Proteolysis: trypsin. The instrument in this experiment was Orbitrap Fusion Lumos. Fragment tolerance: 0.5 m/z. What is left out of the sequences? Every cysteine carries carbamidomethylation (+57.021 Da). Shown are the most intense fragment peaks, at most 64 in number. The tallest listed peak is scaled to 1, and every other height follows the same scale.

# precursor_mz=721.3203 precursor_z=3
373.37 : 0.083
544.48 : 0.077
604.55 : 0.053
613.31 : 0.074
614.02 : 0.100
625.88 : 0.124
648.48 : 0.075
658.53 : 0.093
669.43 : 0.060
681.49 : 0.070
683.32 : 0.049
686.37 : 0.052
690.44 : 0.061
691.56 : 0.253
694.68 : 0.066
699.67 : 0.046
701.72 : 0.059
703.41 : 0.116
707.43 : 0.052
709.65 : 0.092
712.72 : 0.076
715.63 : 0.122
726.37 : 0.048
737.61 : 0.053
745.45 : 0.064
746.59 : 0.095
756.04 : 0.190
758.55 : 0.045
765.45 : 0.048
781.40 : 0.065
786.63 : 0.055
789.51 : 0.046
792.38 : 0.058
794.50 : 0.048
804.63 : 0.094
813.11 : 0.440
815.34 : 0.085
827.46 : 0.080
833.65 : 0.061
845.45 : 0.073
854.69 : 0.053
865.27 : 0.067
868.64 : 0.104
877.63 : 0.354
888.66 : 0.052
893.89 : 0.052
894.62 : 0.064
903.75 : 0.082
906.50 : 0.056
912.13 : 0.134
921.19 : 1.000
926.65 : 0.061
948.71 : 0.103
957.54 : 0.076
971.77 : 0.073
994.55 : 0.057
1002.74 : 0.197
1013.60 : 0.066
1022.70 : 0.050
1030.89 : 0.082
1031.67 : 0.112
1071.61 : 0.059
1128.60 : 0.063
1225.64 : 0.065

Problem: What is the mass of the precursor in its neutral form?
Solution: (m/z − 1.00728) × 3 = 2160.939 Da.

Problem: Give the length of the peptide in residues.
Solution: Residue count: 18.

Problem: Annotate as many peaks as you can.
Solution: 373.37 is y6++, 544.48 is y9++, 625.88 is y10++, 691.56 is y11++, 709.65 is b12++, 715.63 is prec-H2O+++, 745.45 is y6, 756.04 is y12++, 781.40 is b7, 813.11 is y13++, 868.64 is y14-H2O++, 877.63 is y14++, 912.13 is y15-H2O++ or b8, 921.19 is y15++, 1002.74 is y16++, 1030.89 is y17++

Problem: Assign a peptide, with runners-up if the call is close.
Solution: TGYSENEMYINDVREGER 99%

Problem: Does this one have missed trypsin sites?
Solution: The chain stayed uncut after R14, which makes 1.

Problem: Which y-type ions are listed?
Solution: y6, y9, y10, y11, y12, y13, y14, y15, y16 and y17.

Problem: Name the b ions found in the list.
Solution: b7 and b12.